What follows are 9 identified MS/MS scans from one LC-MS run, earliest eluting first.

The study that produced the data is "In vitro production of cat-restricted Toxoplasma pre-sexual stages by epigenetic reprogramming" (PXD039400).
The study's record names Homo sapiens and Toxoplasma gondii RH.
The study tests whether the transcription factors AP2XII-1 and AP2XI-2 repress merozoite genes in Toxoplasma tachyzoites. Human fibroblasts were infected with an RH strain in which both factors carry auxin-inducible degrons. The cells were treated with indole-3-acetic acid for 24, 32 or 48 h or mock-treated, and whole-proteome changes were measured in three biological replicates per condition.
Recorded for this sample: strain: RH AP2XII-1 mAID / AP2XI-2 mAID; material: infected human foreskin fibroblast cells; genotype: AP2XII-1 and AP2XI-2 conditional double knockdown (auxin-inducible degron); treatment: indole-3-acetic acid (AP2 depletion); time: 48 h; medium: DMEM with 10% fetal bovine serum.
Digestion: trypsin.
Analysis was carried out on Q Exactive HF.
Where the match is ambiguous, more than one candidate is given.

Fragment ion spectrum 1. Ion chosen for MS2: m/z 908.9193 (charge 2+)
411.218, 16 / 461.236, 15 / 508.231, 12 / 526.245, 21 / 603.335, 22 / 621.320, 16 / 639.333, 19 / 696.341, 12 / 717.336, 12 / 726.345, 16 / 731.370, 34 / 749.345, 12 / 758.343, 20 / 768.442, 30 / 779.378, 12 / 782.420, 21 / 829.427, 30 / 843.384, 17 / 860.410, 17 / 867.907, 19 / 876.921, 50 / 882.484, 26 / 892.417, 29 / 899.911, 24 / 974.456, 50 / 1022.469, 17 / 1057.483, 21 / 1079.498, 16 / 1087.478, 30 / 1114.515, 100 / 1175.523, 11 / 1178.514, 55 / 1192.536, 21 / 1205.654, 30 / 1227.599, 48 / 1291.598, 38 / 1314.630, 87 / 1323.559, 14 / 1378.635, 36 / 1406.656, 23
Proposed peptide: LGMHSLGM(+15.99)GGEGGGVDQAK
Certainty: very strong, 99%
Annotated peaks:
411.218, 16 = n/a / 461.236, 15 = y4 / 508.231, 12 = b5-H2O / 526.245, 21 = b5 / 603.335, 22 = n/a / 621.320, 16 = b6-H2O / 639.333, 19 = b6 / 696.341, 12 = n/a / 717.336, 12 = n/a / 726.345, 16 = y16-CH4SO^2 / 731.370, 34 = y8 / 749.345, 12 = y16-H2O^2 / 758.343, 20 = y16^2 / 768.442, 30 = n/a / 779.378, 12 = n/a / 782.420, 21 = n/a / 829.427, 30 = n/a / 843.384, 17 = b8 / 860.410, 17 = y9 / 867.907, 19 = n/a / 876.921, 50 = precursor-CH4SO^2 / 882.484, 26 = n/a / 892.417, 29 = n/a / 899.911, 24 = precursor-H2O^2 / 974.456, 50 = y11 / 1022.469, 17 = b11-CH4SO / 1057.483, 21 = n/a / 1079.498, 16 = b12-CH4SO / 1087.478, 30 = n/a / 1114.515, 100 = y13-CH4SO / 1175.523, 11 = n/a / 1178.514, 55 = y13 / 1192.536, 21 = n/a / 1205.654, 30 = n/a / 1227.599, 48 = y14-CH4SO / 1291.598, 38 = y14 / 1314.630, 87 = y15-CH4SO / 1323.559, 14 = n/a / 1378.635, 36 = y15 / 1406.656, 23 = n/a

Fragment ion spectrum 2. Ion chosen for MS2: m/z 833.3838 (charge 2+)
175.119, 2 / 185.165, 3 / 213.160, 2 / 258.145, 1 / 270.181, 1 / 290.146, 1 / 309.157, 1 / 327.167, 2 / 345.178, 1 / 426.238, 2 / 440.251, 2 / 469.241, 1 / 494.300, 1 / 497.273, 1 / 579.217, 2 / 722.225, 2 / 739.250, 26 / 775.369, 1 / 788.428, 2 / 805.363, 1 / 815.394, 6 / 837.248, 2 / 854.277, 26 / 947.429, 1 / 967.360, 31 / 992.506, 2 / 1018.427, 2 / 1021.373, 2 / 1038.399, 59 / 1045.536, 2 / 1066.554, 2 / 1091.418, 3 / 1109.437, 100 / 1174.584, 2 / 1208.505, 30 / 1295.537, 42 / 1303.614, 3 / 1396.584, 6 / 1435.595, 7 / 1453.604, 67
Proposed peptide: IVGTSVAAIDC(+57.02)C(+57.02)EDR
Certainty: very strong, 99%
Annotated peaks:
175.119, 2 = y1 / 185.165, 3 = a2 / 213.160, 2 = b2 / 258.145, 1 = int(VGT) / 270.181, 1 = b3 / 290.146, 1 = y2 / 309.157, 1 = n/a / 327.167, 2 = n/a / 345.178, 1 = int(VGTS) / 426.238, 2 = n/a / 440.251, 2 = b5-H2O / 469.241, 1 = n/a / 494.300, 1 = n/a / 497.273, 1 = n/a / 579.217, 2 = y4 / 722.225, 2 = y5-NH3 / 739.250, 26 = y5 / 775.369, 1 = n/a / 788.428, 2 = n/a / 805.363, 1 = n/a / 815.394, 6 = n/a / 837.248, 2 = y6-NH3 / 854.277, 26 = y6 / 947.429, 1 = n/a / 967.360, 31 = y7 / 992.506, 2 = n/a / 1018.427, 2 = n/a / 1021.373, 2 = y8-NH3 / 1038.399, 59 = y8 / 1045.536, 2 = n/a / 1066.554, 2 = n/a / 1091.418, 3 = y9-H2O / 1109.437, 100 = y9 / 1174.584, 2 = n/a / 1208.505, 30 = y10 / 1295.537, 42 = y11 / 1303.614, 3 = n/a / 1396.584, 6 = y12 / 1435.595, 7 = y13-H2O / 1453.604, 67 = y13

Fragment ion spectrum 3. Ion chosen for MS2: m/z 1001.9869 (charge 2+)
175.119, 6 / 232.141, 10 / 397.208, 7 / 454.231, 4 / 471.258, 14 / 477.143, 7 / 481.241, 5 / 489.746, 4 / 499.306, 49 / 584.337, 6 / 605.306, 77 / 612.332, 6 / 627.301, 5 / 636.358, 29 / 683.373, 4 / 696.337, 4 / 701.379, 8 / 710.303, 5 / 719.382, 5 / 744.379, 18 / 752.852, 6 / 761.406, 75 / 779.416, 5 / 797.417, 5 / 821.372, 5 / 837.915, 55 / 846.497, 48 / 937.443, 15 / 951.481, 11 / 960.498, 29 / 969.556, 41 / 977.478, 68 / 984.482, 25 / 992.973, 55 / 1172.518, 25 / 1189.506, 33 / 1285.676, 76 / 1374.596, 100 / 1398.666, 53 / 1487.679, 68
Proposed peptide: GAAEGILGQGGDTDRPFEGR
Certainty: strong, 90%
Annotated peaks:
175.119, 6 = y1 / 232.141, 10 = y2 / 397.208, 7 = n/a / 454.231, 4 = n/a / 471.258, 14 = n/a / 477.143, 7 = n/a / 481.241, 5 = b6-H2O / 489.746, 4 = n/a / 499.306, 49 = n/a / 584.337, 6 = n/a / 605.306, 77 = y5 / 612.332, 6 = b7 / 627.301, 5 = n/a / 636.358, 29 = n/a / 683.373, 4 = n/a / 696.337, 4 = n/a / 701.379, 8 = n/a / 710.303, 5 = n/a / 719.382, 5 = n/a / 744.379, 18 = y6-NH3 / 752.852, 6 = n/a / 761.406, 75 = y6 / 779.416, 5 = n/a / 797.417, 5 = b9 / 821.372, 5 = n/a / 837.915, 55 = y16^2 / 846.497, 48 = n/a / 937.443, 15 = n/a / 951.481, 11 = n/a / 960.498, 29 = n/a / 969.556, 41 = n/a / 977.478, 68 = y8 / 984.482, 25 = n/a / 992.973, 55 = precursor-H2O^2 / 1172.518, 25 = n/a / 1189.506, 33 = n/a / 1285.676, 76 = n/a / 1374.596, 100 = y13-NH3 / 1398.666, 53 = b15 / 1487.679, 68 = y14-NH3

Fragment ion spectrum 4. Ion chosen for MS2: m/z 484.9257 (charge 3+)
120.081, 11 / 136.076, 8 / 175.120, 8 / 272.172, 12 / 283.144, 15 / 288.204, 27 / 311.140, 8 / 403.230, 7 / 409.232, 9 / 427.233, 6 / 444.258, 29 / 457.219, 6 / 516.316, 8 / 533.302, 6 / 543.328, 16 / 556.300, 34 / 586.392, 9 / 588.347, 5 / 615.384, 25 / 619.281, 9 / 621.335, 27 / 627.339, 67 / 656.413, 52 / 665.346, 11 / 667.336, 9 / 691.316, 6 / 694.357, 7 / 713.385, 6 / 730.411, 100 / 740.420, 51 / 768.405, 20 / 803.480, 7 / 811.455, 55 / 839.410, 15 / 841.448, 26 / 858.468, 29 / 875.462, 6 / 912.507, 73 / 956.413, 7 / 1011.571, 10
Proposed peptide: GPTADVTALAFHPR
Certainty: very strong, 99%
Annotated peaks:
120.081, 11 = F immonium / 136.076, 8 = n/a / 175.120, 8 = y1 / 272.172, 12 = y2 / 283.144, 15 = n/a / 288.204, 27 = n/a / 311.140, 8 = n/a / 403.230, 7 = n/a / 409.232, 9 = y3 / 427.233, 6 = n/a / 444.258, 29 = n/a / 457.219, 6 = n/a / 516.316, 8 = n/a / 533.302, 6 = n/a / 543.328, 16 = n/a / 556.300, 34 = y4 / 586.392, 9 = n/a / 588.347, 5 = n/a / 615.384, 25 = n/a / 619.281, 9 = n/a / 621.335, 27 = n/a / 627.339, 67 = y5 / 656.413, 52 = n/a / 665.346, 11 = n/a / 667.336, 9 = n/a / 691.316, 6 = n/a / 694.357, 7 = n/a / 713.385, 6 = n/a / 730.411, 100 = n/a / 740.420, 51 = y6 / 768.405, 20 = n/a / 803.480, 7 = n/a / 811.455, 55 = y7 / 839.410, 15 = n/a / 841.448, 26 = n/a / 858.468, 29 = n/a / 875.462, 6 = n/a / 912.507, 73 = y8 / 956.413, 7 = n/a / 1011.571, 10 = y9

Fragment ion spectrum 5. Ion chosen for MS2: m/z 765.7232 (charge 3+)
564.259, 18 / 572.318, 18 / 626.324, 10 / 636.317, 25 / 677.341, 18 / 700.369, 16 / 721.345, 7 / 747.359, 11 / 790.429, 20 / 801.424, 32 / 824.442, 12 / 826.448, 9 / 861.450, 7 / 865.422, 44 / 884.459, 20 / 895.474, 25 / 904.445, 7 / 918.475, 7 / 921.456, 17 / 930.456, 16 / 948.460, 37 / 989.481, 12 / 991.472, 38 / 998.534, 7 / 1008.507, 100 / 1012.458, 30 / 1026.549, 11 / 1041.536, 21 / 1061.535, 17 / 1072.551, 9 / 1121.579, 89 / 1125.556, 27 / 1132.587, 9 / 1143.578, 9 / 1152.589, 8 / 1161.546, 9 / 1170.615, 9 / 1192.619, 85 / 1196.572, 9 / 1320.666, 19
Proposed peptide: GGLGLTGGLAGSSAALM(+15.99)TQGIM(+15.99)GSR
Certainty: strong, 90%
Annotated peaks:
564.259, 18 = n/a / 572.318, 18 = y6-CH4SO / 626.324, 10 = n/a / 636.317, 25 = y6 / 677.341, 18 = n/a / 700.369, 16 = n/a / 721.345, 7 = y14^2 / 747.359, 11 = n/a / 790.429, 20 = n/a / 801.424, 32 = y8-CH4SO / 824.442, 12 = n/a / 826.448, 9 = n/a / 861.450, 7 = n/a / 865.422, 44 = y8 / 884.459, 20 = n/a / 895.474, 25 = n/a / 904.445, 7 = n/a / 918.475, 7 = n/a / 921.456, 17 = n/a / 930.456, 16 = n/a / 948.460, 37 = y9-CH4SO / 989.481, 12 = n/a / 991.472, 38 = n/a / 998.534, 7 = n/a / 1008.507, 100 = n/a / 1012.458, 30 = y9 / 1026.549, 11 = n/a / 1041.536, 21 = n/a / 1061.535, 17 = n/a / 1072.551, 9 = n/a / 1121.579, 89 = n/a / 1125.556, 27 = n/a / 1132.587, 9 = y11-CH4SO / 1143.578, 9 = n/a / 1152.589, 8 = n/a / 1161.546, 9 = n/a / 1170.615, 9 = b15 / 1192.619, 85 = n/a / 1196.572, 9 = y11 / 1320.666, 19 = n/a

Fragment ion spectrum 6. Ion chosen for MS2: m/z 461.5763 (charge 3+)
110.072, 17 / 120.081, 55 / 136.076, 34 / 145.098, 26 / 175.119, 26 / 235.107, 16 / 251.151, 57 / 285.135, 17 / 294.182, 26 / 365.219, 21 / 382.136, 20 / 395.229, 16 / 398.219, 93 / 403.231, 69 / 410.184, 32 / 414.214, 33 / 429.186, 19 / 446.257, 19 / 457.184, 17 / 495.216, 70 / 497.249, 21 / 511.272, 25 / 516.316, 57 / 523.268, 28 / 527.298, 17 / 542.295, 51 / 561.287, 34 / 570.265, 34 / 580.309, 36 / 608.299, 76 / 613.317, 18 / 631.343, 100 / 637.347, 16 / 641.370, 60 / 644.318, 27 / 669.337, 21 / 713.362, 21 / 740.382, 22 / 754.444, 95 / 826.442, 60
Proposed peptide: TADFGHLVFTFK
Certainty: very strong, 99%
Annotated peaks:
110.072, 17 = H immonium / 120.081, 55 = F immonium / 136.076, 34 = n/a / 145.098, 26 = a2 / 175.119, 26 = n/a / 235.107, 16 = n/a / 251.151, 57 = n/a / 285.135, 17 = n/a / 294.182, 26 = y2 / 365.219, 21 = n/a / 382.136, 20 = n/a / 395.229, 16 = y3 / 398.219, 93 = n/a / 403.231, 69 = n/a / 410.184, 32 = n/a / 414.214, 33 = n/a / 429.186, 19 = n/a / 446.257, 19 = y7^2 / 457.184, 17 = int(DFGH) / 495.216, 70 = n/a / 497.249, 21 = n/a / 511.272, 25 = n/a / 516.316, 57 = n/a / 523.268, 28 = n/a / 527.298, 17 = n/a / 542.295, 51 = y4 / 561.287, 34 = n/a / 570.265, 34 = n/a / 580.309, 36 = n/a / 608.299, 76 = n/a / 613.317, 18 = n/a / 631.343, 100 = n/a / 637.347, 16 = n/a / 641.370, 60 = y5 / 644.318, 27 = n/a / 669.337, 21 = n/a / 713.362, 21 = n/a / 740.382, 22 = n/a / 754.444, 95 = y6 / 826.442, 60 = n/a
Probably mixed in: IHEDIFDIIDR (3+), giving y1 175.119, b2 251.151, y3 403.231, b4 495.216, y4 516.316, b5 608.299, y5 631.343

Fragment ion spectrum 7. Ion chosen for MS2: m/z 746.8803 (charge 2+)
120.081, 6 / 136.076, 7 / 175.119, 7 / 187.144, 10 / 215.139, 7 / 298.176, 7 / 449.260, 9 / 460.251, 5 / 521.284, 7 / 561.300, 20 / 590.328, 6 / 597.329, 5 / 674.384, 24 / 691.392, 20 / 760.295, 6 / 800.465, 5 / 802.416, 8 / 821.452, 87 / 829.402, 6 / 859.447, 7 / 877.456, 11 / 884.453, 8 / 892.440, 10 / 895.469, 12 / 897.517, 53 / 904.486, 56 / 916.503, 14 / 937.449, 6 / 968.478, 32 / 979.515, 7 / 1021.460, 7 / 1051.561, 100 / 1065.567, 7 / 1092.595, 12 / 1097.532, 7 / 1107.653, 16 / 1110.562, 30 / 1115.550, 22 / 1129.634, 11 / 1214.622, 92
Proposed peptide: TLYFM(+15.99)FLTEGVR
Certainty: very strong, 99%
Annotated peaks:
120.081, 6 = F immonium / 136.076, 7 = Y immonium / 175.119, 7 = y1 / 187.144, 10 = a2 / 215.139, 7 = b2 / 298.176, 7 = n/a / 449.260, 9 = n/a / 460.251, 5 = y4 / 521.284, 7 = n/a / 561.300, 20 = y5 / 590.328, 6 = n/a / 597.329, 5 = n/a / 674.384, 24 = y6 / 691.392, 20 = n/a / 760.295, 6 = n/a / 800.465, 5 = n/a / 802.416, 8 = n/a / 821.452, 87 = y7 / 829.402, 6 = n/a / 859.447, 7 = n/a / 877.456, 11 = n/a / 884.453, 8 = n/a / 892.440, 10 = n/a / 895.469, 12 = n/a / 897.517, 53 = n/a / 904.486, 56 = y8-CH4SO / 916.503, 14 = n/a / 937.449, 6 = n/a / 968.478, 32 = n/a / 979.515, 7 = n/a / 1021.460, 7 = n/a / 1051.561, 100 = y9-CH4SO / 1065.567, 7 = n/a / 1092.595, 12 = n/a / 1097.532, 7 = n/a / 1107.653, 16 = n/a / 1110.562, 30 = n/a / 1115.550, 22 = y9 / 1129.634, 11 = n/a / 1214.622, 92 = y10-CH4SO

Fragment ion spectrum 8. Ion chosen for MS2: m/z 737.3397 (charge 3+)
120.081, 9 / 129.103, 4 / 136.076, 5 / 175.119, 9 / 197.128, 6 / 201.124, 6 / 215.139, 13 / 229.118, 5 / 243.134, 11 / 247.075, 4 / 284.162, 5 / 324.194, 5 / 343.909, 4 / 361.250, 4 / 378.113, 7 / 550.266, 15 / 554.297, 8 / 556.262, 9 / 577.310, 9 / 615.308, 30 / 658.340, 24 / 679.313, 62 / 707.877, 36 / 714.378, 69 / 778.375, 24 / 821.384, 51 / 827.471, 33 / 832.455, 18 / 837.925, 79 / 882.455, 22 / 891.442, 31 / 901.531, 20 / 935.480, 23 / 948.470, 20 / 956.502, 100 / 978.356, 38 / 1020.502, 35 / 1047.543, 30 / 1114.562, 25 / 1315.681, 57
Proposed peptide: MDMVEDQELVELVEM(+15.99)EVR
Certainty: strong, 90%
Annotated peaks:
120.081, 9 = n/a / 129.103, 4 = n/a / 136.076, 5 = n/a / 175.119, 9 = y1 / 197.128, 6 = n/a / 201.124, 6 = n/a / 215.139, 13 = n/a / 229.118, 5 = n/a / 243.134, 11 = n/a / 247.075, 4 = b2 / 284.162, 5 = n/a / 324.194, 5 = n/a / 343.909, 4 = n/a / 361.250, 4 = n/a / 378.113, 7 = b3 / 550.266, 15 = y4 / 554.297, 8 = n/a / 556.262, 9 = n/a / 577.310, 9 = n/a / 615.308, 30 = y5-CH4SO / 658.340, 24 = n/a / 679.313, 62 = y5 / 707.877, 36 = n/a / 714.378, 69 = y6-CH4SO / 778.375, 24 = y6 / 821.384, 51 = n/a / 827.471, 33 = n/a / 832.455, 18 = n/a / 837.925, 79 = n/a / 882.455, 22 = n/a / 891.442, 31 = n/a / 901.531, 20 = n/a / 935.480, 23 = n/a / 948.470, 20 = n/a / 956.502, 100 = y8-CH4SO / 978.356, 38 = b8 / 1020.502, 35 = y8 / 1047.543, 30 = n/a / 1114.562, 25 = n/a / 1315.681, 57 = n/a

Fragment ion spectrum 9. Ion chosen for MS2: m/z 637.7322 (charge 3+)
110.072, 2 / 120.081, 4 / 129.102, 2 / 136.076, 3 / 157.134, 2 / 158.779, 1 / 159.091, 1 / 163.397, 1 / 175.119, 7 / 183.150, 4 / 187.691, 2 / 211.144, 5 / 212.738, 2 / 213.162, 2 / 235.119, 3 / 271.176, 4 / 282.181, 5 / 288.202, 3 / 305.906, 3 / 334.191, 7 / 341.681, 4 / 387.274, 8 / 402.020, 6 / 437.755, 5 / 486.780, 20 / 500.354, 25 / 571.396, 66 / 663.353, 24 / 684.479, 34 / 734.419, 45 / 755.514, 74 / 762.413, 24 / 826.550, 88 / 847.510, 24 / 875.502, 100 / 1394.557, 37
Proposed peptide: LVPHVSELPLAALAIVLR
Certainty: very strong, 99%
Annotated peaks:
110.072, 2 = H immonium / 120.081, 4 = n/a / 129.102, 2 = n/a / 136.076, 3 = n/a / 157.134, 2 = n/a / 158.779, 1 = n/a / 159.091, 1 = n/a / 163.397, 1 = n/a / 175.119, 7 = y1 / 183.150, 4 = int(LP-CO) / 187.691, 2 = n/a / 211.144, 5 = int(LP) / 212.738, 2 = n/a / 213.162, 2 = b2 / 235.119, 3 = int(PH) / 271.176, 4 = y2-NH3 / 282.181, 5 = int(PLA) / 288.202, 3 = y2 / 305.906, 3 = n/a / 334.191, 7 = int(VPH) / 341.681, 4 = n/a / 387.274, 8 = y3 / 402.020, 6 = n/a / 437.755, 5 = n/a / 486.780, 20 = b9^2 / 500.354, 25 = y4 / 571.396, 66 = y5 / 663.353, 24 = n/a / 684.479, 34 = y6 / 734.419, 45 = a7 / 755.514, 74 = y7 / 762.413, 24 = b7 / 826.550, 88 = y8 / 847.510, 24 = a8 / 875.502, 100 = b8 / 1394.557, 37 = n/a